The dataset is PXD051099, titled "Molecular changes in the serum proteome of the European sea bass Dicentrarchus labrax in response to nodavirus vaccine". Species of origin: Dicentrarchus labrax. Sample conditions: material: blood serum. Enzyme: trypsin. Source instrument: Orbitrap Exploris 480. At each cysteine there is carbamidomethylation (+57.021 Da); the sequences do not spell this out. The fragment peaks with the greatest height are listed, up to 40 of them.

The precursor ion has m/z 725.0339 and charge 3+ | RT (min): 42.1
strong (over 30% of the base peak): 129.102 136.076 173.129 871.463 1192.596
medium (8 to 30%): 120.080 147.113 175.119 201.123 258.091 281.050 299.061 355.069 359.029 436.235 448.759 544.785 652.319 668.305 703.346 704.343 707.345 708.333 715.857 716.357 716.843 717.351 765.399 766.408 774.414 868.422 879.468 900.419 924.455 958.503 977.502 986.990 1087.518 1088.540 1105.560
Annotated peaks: {"175.119": "y1", "774.414": "y6", "871.463": "y7", "436.235": "y7 2+", "958.503": "y8", "1105.560": "y9", "1192.596": "y10", "986.990": "y17 2+", "201.123": "b2", "868.422": "b8", "1088.540": "y9-NH3", "173.129": "a2", "120.080": "imm F"}
Peptide matches:
1. TVTDN(+0.98)KAHISFSPTLEQQR (80%)
Precursor neutral mass: 2172.080 Da